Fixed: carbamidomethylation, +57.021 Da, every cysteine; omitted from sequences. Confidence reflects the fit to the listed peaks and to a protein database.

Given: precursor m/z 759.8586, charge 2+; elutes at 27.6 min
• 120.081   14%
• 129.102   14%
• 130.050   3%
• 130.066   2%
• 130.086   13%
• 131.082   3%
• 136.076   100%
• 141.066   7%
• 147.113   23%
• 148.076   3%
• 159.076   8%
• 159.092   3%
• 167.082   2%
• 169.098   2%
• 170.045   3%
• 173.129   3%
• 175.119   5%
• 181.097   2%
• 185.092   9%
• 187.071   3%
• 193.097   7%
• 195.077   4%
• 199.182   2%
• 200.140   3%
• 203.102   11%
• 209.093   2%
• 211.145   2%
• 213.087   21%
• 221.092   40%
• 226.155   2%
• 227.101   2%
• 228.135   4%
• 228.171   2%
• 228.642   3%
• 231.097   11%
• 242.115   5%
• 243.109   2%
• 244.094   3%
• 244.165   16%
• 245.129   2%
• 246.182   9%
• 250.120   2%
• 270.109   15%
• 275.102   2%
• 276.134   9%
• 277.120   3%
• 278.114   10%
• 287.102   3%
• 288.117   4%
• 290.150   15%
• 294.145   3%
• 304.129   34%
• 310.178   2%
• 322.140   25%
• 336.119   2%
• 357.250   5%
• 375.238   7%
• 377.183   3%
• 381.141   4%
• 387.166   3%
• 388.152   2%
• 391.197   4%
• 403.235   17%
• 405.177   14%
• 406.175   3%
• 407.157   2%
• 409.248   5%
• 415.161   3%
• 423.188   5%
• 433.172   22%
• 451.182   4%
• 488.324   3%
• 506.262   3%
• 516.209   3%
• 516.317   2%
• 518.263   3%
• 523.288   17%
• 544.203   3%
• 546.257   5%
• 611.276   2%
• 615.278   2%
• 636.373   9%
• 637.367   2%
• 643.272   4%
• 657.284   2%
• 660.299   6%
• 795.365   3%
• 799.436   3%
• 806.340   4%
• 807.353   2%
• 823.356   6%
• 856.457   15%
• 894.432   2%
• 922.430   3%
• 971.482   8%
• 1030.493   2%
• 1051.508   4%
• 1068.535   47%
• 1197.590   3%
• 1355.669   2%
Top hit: YGTEPDGYINYVK
How sure: very strong
Precursor error: -0.8 ppm
Annotation:
129.102	y1-H2O
130.086	y1-NH3
131.082	GT-CO internal
136.076	immonium Y
141.066	GT-H2O internal
147.113	y1
159.076	GT internal
185.092	PD-CO internal
193.097	a2
200.140	IN-CO internal
203.102	TE-CO internal
209.093	EP-H2O internal
213.087	PD internal
221.092	b2
227.101	EP internal
228.135	IN internal
228.171	y2-H2O
231.097	TE internal
246.182	y2
250.120	NY-CO internal
270.109	PDG internal
278.114	NY internal
288.117	GTE internal
294.145	a3
304.129	b3-H2O
322.140	b3
336.119	DGY internal
377.183	NYV internal
391.197	YIN internal
409.248	y3
423.188	a4
433.172	b4-H2O
451.182	b4
506.262	y4-NH3
523.288	y4
546.257	PDGYI internal
636.373	y5
660.299	PDGYIN internal
799.436	y6
856.457	y7
971.482	y8
1051.508	y9-NH3
1068.535	y9
1197.590	y10

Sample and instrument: The proteins were cleaved with trypsin. Mass spectrometer: Q Exactive HF. Fragmentation method: HCD.